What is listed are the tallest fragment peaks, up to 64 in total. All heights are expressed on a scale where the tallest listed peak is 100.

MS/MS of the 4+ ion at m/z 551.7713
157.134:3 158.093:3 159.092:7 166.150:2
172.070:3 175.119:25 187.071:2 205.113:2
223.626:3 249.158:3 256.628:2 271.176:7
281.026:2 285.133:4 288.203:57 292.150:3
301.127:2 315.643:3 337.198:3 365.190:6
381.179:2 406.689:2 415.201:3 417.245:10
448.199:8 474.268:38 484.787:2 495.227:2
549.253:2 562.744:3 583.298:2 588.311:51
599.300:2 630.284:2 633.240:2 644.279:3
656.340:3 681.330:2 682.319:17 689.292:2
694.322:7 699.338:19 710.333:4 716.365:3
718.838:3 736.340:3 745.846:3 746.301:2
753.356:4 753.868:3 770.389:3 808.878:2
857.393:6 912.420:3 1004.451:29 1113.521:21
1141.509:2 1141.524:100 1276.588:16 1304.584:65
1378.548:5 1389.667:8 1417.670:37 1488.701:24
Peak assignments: y1 175.119 | y2 288.203 | y3 417.245 | y4 474.268 | y5 588.311 | y6 716.365 | b4 365.190 | b7 694.322 | b8 857.393 | b9 1004.451 | b10 1141.524 | b10(3+) 381.179 | b11 1304.584 | b12 1417.670 | b13 1488.701 | b14(2+) 808.878 | y1-NH3 158.093 | y2-NH3 271.176 | y6-NH3 699.338 | y7-NH3 770.389 | b10-NH3(2+) 562.744 | b11-NH3(2+) 644.279 | b13-NH3(2+) 736.340 | a4 337.198 | a10 1113.521 | a11 1276.588 | a12 1389.667 | NG internal 172.070 | GE internal 187.071 | FH internal 285.133 | YFH internal 448.199
Candidate: AGVHSNQYFHYLAQNGEIR, high
Calculated monoisotopic mass: 2203.0559 Da; Error: +0.1 ppm; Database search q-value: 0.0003; Organism: Verticillium dahliae; Neutral mass: 2203.056 Da

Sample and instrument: The sample was sourced from Verticillium dahliae JR2. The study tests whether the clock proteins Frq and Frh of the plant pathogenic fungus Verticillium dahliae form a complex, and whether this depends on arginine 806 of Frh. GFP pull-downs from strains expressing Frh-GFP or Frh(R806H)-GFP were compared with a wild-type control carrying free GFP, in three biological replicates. Recorded for this sample: strain: JR2; material: mycelium; medium: simulated xylem medium; time: 2 days; extract: GFP pull-down eluate. Protein cleavage by trypsin. Acquisition instrument: Q Exactive HF. Fragment m/z values are singly charged equivalents where a charge could be assigned, and as recorded otherwise.